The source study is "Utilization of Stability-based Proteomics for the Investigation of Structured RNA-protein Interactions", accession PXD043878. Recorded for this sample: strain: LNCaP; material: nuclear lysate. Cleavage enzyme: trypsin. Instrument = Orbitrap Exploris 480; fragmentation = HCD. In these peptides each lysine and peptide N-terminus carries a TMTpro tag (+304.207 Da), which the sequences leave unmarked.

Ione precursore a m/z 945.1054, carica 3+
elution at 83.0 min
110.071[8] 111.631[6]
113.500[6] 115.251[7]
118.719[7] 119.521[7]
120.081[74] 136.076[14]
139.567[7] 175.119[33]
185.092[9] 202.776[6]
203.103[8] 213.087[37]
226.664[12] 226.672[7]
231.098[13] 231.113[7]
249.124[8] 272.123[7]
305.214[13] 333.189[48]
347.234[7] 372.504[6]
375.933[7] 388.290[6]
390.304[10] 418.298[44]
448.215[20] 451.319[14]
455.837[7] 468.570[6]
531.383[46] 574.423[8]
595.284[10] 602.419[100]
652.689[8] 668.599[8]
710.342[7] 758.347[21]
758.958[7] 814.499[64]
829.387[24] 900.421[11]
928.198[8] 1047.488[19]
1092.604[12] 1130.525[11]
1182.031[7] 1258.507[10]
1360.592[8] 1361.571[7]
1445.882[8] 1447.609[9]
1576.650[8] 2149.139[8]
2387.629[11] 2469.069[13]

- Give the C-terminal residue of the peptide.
  R (arginine).

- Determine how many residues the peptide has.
  Peptide length = 22 residues.

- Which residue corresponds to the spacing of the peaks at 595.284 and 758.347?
  Spacing 163.063 -> tyrosine (Y), residue mass 163.063.

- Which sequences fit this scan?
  {"LLAPDMFTESDDM(ox)FAAYFDSAR": 0.90, "LLAPDM(ox)FTESDDMFAAYFDSAR": 0.05}
The doubt is over which residue is modified.

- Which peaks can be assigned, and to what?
  602.42  b3
120.08  imm(F)
814.50  b5
333.19  y3
531.38  b2
418.30  b1
213.09  int(PD)
175.12  y1
829.39  y7
758.35  y6
448.22  y4
1047.49  y9
136.08  imm(Y)
305.21  cleaved tag
231.10  int(TE)
1092.60  b7
1130.53  y10-CH4SO
900.42  y8
390.30  a1
595.28  y5
185.09  int(PD-CO)
1447.61  y13-CH4SO
574.42  a3
1576.65  y14-CH4SO
249.12  int(FT)
203.10  int(TE-CO)
231.11  int(FT-H2O)